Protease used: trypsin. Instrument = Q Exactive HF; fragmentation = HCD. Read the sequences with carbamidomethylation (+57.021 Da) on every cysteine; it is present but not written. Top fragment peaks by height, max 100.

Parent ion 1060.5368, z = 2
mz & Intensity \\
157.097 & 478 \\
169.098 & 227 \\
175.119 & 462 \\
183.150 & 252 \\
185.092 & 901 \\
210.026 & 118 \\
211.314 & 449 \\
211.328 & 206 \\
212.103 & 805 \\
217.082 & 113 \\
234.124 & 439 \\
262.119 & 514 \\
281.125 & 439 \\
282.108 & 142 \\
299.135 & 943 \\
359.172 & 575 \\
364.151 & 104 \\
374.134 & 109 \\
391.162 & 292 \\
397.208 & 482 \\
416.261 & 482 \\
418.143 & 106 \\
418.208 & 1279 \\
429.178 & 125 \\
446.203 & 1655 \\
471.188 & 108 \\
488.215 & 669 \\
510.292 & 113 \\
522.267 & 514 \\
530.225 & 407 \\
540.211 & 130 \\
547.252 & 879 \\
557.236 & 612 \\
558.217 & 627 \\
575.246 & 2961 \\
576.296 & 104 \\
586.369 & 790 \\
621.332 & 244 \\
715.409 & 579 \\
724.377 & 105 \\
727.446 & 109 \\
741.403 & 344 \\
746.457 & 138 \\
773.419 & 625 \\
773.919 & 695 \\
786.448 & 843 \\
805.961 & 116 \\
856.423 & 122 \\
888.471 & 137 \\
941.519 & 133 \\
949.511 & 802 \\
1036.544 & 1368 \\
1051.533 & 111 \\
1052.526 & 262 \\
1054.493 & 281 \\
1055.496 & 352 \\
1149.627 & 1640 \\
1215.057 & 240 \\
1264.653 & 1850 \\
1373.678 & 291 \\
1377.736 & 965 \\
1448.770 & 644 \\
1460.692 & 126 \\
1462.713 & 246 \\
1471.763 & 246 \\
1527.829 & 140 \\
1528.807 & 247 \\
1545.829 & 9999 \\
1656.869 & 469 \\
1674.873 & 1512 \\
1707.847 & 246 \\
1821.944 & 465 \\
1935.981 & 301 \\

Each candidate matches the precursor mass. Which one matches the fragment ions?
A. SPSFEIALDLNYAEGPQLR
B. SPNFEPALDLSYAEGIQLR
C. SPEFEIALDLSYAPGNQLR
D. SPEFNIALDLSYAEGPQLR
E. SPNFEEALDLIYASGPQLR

It's B: SPNFEPALDLSYAEGIQLR. Totals of matched b and y ions: 4 for A, 21 for B, 4 for C, 7 for D and 11 for E.

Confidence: 0.99
What each peak is: 175.119: y1 +R | 416.261: y3 +QL | 586.369: y5 +GI | 715.409: y6 +E | 786.448: y7 +A | 949.511: y8 +Y | 1036.544: y9 +S | 1149.627: y10 +L | 1264.653: y11 +D | 1377.736: y12 +L | 1448.770: y13 +A | 1545.829: y14 +P | 773.419: y14(2+) | 1674.873: y15 +E | 1821.944: y16 +F | 1935.981: y17 +N | 185.092: b2 +SP | 299.135: b3 +N | 446.203: b4 +F | 575.246: b5 +E | 856.423: b8 +PAL | 1527.829: y14-H2O | 1528.807: y14-NH3 | 1656.869: y15-H2O | 281.125: b3-H2O | 282.108: b3-NH3 | 429.178: b4-NH3 | 557.236: b5-H2O | 558.217: b5-NH3 | 157.097: a2 | 418.208: a4 | 547.252: a5 | 1051.533: parent-H2O(2+) | 169.098: internal-PA | 212.103: internal-PN | 234.124: internal-NF-CO | 262.119: internal-NF | 359.172: internal-PNF | 364.151: internal-YAE | 391.162: internal-NFE | 397.208: internal-PALD | 488.215: internal-PNFE | 510.292: internal-PALDL | 773.919: y14(2+) isotope